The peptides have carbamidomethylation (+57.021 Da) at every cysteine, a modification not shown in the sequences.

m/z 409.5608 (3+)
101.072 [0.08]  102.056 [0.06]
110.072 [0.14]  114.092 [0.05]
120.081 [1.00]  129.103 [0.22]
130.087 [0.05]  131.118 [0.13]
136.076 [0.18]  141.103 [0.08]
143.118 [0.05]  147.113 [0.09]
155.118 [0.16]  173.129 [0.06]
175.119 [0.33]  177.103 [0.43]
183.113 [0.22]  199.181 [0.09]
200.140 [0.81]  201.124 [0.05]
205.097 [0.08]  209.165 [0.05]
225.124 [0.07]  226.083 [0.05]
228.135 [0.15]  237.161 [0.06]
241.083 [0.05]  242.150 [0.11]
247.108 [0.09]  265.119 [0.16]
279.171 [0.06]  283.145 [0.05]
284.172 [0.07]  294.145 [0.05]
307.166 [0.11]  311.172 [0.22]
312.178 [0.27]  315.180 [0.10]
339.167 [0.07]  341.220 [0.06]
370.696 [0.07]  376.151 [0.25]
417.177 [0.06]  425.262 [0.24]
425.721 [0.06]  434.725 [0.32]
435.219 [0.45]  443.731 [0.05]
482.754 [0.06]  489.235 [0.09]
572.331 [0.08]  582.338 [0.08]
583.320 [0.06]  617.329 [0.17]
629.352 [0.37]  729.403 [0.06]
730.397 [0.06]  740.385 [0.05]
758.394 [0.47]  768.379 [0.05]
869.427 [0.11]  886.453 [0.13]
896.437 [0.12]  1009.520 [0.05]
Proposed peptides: {"NLIQEGFLHR": "confident, 99%"}
Elemental formula: C55H87N17O15 | Calculated monoisotopic mass: 1225.6568 Da | Error: +3.1 ppm | Bonds covered: 8 of 9 | From protein: COMM domain-containing protein 9-like (LOC116302810, A0A6P8ING5) | Observed mass: 1225.661 Da
Ion assignments: 101.072 is imm. Q, 102.056 is imm. E, 110.072 is imm. H, 120.081 is imm. F, 175.119 is y1, 177.103 is int. GF-CO, 200.140 is a2, 205.097 is int. GF, 228.135 is b2, 242.150 is int. IQ, 312.178 is y2, 315.180 is y5^2+, 341.220 is b3, 370.696 is y6-H2O^2+, 425.262 is y3, 434.725 is y7-H2O^2+, 435.219 is y7-NH3^2+, 443.731 is y7^2+, 572.331 is y4, 629.352 is y5, 740.385 is y6-H2O, 758.394 is y6, 869.427 is y7-NH3, 886.453 is y7

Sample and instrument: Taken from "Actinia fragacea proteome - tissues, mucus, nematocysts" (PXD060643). Species: Actinia fragacea. Sample conditions: extract: SDT buffer protein extract, trypsin digest. For digestion, trypsin was used. Acquisition details: instrument Q Exactive HF, fragmentation HCD.